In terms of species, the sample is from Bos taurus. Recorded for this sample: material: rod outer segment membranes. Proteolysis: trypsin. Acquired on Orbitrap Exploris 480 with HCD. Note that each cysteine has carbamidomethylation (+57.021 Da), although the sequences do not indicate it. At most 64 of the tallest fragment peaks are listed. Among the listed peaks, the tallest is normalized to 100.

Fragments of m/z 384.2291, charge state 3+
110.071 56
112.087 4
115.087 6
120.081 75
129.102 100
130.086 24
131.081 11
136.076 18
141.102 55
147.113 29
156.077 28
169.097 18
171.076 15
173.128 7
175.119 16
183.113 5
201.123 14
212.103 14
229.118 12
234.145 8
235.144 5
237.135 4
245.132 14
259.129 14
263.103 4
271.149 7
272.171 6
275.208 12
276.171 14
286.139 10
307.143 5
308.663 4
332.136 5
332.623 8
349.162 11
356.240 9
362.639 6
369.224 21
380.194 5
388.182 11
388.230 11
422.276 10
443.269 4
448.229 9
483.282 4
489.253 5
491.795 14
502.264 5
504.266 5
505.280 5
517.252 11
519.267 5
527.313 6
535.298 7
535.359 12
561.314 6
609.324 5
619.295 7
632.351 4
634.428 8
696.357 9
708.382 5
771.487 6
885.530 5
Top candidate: PAPNHVIFKK
Match probability: 99%
Competing matches: none found
Mods: none
Elemental formula: C55H87N15O12
Monoisotopic mass: 1149.6659 Da
Precursor mass error: -0.3 ppm
Intensity explained: 63%
Bond coverage: 9 of 9
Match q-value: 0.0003
Protein match: S-arrestin (SAG, P08168)
Protein positions: 6-15
Precursor neutral mass: 1149.665 Da
Residues whose order the peaks leave open: none
Peak labels:
m/z 110.071: Imm-H
m/z 120.081: Imm-F
m/z 129.102: y1-18
m/z 130.086: y1-17
m/z 141.102: a2
m/z 147.113: y1
m/z 169.097: b2
m/z 212.103: PN internal
m/z 237.135: HV internal
m/z 259.129: b5^2
m/z 275.208: y2
m/z 276.171: FK internal
m/z 308.663: b6^2
m/z 349.162: PNH internal
m/z 380.194: b4
m/z 422.276: y3
m/z 443.269: y7^2
m/z 448.229: PNHV internal
m/z 483.282: y8-17^2
m/z 489.253: a5
m/z 491.795: y8^2
m/z 517.252: b5
m/z 527.313: y9^2
m/z 535.359: y4
m/z 561.314: PNHVI internal
m/z 634.428: y5
m/z 708.382: PNHVIF internal
m/z 771.487: y6
m/z 885.530: y7